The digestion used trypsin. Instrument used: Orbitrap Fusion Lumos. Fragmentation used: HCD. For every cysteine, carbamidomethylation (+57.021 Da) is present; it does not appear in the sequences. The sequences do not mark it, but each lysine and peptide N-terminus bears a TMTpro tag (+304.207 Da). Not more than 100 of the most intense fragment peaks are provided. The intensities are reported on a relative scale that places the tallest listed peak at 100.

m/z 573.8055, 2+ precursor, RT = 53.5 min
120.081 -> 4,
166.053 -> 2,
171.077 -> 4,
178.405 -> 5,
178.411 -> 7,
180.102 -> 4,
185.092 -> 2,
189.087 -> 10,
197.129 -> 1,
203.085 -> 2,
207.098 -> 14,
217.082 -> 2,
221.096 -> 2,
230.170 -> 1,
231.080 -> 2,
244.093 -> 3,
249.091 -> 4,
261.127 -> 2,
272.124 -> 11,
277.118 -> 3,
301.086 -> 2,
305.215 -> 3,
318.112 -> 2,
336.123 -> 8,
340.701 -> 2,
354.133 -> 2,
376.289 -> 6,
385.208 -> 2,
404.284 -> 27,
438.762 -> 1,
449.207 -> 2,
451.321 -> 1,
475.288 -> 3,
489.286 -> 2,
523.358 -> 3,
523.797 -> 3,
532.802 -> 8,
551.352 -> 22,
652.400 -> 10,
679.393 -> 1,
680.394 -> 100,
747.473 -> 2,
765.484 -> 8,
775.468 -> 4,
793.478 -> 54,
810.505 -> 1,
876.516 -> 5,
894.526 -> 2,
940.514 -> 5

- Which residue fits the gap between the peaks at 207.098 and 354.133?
  A gap of 147.035 fits methionine (M) with oxidation, residue mass 147.035.

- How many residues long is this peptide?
  A total of 7 residues.

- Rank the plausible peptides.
  VFELM[Oxidation]TS
Match probability: 98%
Runners-up: none

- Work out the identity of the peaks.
  immonium F (120.08) | y2-H2O (189.09) | y2 (207.10) | int M[Oxidation]T-CO (221.10) | int M[Oxidation]T-H2O (231.08) | int M[Oxidation]T (249.09) | int LM[Oxidation] (261.13) | int FE (277.12) | tag ion (305.22) | y3-H2O (336.12) | y3 (354.13) | a1 (376.29) | b1 (404.28) | y4-H2O (449.21) | a2 (523.36) | b2 (551.35) | a3 (652.40) | b3 (680.39) | a4 (765.48) | b4-H2O (775.47) | b4 (793.48) | b5-CH4SO (876.52) | b5 (940.51)